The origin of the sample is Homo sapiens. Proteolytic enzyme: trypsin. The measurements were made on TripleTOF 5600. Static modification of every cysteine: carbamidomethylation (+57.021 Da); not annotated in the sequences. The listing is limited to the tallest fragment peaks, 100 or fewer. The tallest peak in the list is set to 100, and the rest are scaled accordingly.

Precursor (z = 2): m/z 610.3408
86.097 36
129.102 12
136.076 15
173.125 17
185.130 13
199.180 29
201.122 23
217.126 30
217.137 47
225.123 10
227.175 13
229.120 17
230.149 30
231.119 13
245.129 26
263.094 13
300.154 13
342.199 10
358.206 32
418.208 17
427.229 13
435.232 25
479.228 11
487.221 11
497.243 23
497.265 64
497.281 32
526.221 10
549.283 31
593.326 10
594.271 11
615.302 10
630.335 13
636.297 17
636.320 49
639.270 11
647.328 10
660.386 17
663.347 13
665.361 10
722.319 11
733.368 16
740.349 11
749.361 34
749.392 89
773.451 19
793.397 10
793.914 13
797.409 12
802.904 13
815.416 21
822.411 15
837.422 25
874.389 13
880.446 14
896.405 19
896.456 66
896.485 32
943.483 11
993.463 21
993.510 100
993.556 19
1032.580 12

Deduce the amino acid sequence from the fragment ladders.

The precursor is at m/z 610.3408, its charge is 2+, and its neutral mass is 1218.667 Da.

y-ion ladder, read starting at the C-terminus, from H2O plus a proton (19.018):
y? 435.232: +416.214 = a stretch that the mass alone does not identify
y? 549.283: +114.051 = N
y? 636.320: +87.037 = S
y? 749.392: +113.072 = L/I
y? 896.456: +147.064 = F
y? 993.510: +97.054 = P
What is left from the last y ion to MH+: 226.16 = tentatively L/I + L/I

What the steps support is {226.16}PFLSN{416.214}; they leave the rest open. Any L could be I.

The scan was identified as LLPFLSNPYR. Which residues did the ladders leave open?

The gap of 226.16 is LL, calculated 226.168.
The gap of 416.214 is PYR, calculated 416.217.
Whole peptide: calculated 1218.676 Da, measured 1218.667.

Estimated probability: 99%
Ion assignments: 435.232 [y3], 549.283 [y4], 636.320 [y5], 749.392 [y6], 896.456 [y7], 993.510 [y8], 497.265 [y8++], 227.175 [b2], 418.208 [y3-NH3], 199.180 [a2], 86.097 [immonium L/I], 136.076 [immonium Y]